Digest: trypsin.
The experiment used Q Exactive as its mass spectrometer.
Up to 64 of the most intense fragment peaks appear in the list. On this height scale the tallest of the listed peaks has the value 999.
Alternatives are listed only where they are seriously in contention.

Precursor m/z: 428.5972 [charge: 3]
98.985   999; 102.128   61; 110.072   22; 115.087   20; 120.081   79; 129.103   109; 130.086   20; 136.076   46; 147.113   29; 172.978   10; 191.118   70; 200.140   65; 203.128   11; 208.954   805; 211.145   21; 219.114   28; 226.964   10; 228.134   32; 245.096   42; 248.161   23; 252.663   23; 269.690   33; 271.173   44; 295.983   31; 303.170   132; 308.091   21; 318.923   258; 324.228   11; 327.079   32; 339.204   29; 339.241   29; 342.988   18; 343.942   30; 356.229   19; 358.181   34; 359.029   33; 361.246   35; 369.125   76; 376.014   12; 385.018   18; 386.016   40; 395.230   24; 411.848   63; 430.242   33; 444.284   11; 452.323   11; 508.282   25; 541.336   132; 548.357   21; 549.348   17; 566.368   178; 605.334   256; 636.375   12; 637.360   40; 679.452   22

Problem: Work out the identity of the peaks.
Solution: 147.113 is y1 +K; 248.161 is y2 +T; 361.246 is y3 +L; 508.282 is y4 +M(+15.99); 605.334 is y5 +P; 303.170 is y5^2; 228.134 is b2 +NL; 356.229 is b3 +K; 566.368 is b5 +PL; 679.452 is b6 +L; 129.103 is y1-H2O; 130.086 is y1-NH3; 444.284 is y4-CH4SO; 541.336 is y5-CH4SO; 271.173 is y5-CH4SO^2; 339.204 is b3-NH3; 548.357 is b5-H2O; 200.140 is a2; 324.228 is int. PLL; 339.241 is int. LKP; 358.181 is int. LPM(+15.99); 452.323 is int. LKPL

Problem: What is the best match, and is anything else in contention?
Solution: NLKPLLPM(+15.99)LTK
Chance of being right: 99%

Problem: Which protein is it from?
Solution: Hemelipoglycoprotein, putative (IscW_ISCW021709, B7Q406, Ixodes scapularis), residues 1276 to 1286.

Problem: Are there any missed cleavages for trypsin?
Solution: No.

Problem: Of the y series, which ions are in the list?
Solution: y1, y2, y3, y4 and y5.

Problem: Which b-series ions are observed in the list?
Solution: b2, b3, b5 and b6.